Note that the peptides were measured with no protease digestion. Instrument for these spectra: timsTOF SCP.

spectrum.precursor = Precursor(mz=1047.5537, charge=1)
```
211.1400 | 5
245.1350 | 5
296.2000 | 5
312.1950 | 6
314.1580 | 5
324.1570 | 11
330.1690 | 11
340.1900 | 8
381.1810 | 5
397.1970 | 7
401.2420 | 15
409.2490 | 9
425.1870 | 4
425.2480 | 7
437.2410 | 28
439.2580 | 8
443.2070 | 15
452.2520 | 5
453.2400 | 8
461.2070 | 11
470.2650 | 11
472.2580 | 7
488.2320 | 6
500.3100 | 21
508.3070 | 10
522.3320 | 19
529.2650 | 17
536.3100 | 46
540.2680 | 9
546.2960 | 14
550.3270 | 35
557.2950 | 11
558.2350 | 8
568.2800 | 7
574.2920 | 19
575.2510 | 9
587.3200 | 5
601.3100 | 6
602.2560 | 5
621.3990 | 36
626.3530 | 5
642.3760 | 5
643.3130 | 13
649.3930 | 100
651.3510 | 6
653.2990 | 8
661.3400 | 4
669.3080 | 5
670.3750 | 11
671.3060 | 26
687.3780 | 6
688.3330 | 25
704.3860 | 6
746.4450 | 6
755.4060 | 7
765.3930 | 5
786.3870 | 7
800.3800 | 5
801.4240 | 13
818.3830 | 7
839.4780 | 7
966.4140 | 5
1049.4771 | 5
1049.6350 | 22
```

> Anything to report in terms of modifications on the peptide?
No modifications to list.

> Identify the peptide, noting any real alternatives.
* MLSELNLEV | high

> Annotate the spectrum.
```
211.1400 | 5 [n/a]
245.1350 | 5 [b2]
296.2000 | 5 [n/a]
312.1950 | 6 [n/a]
314.1580 | 5 [n/a]
324.1570 | 11 [n/a]
330.1690 | 11 [n/a]
340.1900 | 8 [n/a]
381.1810 | 5 [n/a]
397.1970 | 7 [n/a]
401.2420 | 15 [n/a]
409.2490 | 9 [n/a]
425.1870 | 4 [n/a]
425.2480 | 7 [n/a]
437.2410 | 28 [n/a]
439.2580 | 8 [n/a]
443.2070 | 15 [b4-H2O]
452.2520 | 5 [n/a]
453.2400 | 8 [n/a]
461.2070 | 11 [b4]
470.2650 | 11 [n/a]
472.2580 | 7 [n/a]
488.2320 | 6 [n/a]
500.3100 | 21 [n/a]
508.3070 | 10 [n/a]
522.3320 | 19 [n/a]
529.2650 | 17 [n/a]
536.3100 | 46 [n/a]
540.2680 | 9 [n/a]
546.2960 | 14 [a5]
550.3270 | 35 [n/a]
557.2950 | 11 [n/a]
558.2350 | 8 [n/a]
568.2800 | 7 [n/a]
574.2920 | 19 [b5]
575.2510 | 9 [n/a]
587.3200 | 5 [n/a]
601.3100 | 6 [n/a]
602.2560 | 5 [n/a]
621.3990 | 36 [n/a]
626.3530 | 5 [n/a]
642.3760 | 5 [n/a]
643.3130 | 13 [n/a]
649.3930 | 100 [n/a]
651.3510 | 6 [n/a]
653.2990 | 8 [n/a]
661.3400 | 4 [n/a]
669.3080 | 5 [n/a]
670.3750 | 11 [n/a]
671.3060 | 26 [b6-NH3]
687.3780 | 6 [n/a]
688.3330 | 25 [b6]
704.3860 | 6 [n/a]
746.4450 | 6 [n/a]
755.4060 | 7 [n/a]
765.3930 | 5 [n/a]
786.3870 | 7 [y7-NH3]
800.3800 | 5 [n/a]
801.4240 | 13 [b7]
818.3830 | 7 [n/a]
839.4780 | 7 [n/a]
966.4140 | 5 [n/a]
1049.4771 | 5 [n/a]
1049.6350 | 22 [n/a]
```

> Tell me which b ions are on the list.
b2, b4, b5, b6 and b7.

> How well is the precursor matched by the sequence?
The theoretical value, m/z 1047.5391, yields a relative error of +14.0 ppm.

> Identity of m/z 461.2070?
m/z: 461.2070 | Ion: b4 | Description: the first 4 residues (MLSE), charge 1+

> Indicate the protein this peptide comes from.
Kinesin-like protein KIFC3 (KIFC3, Q9BVG8), residues 197 to 205.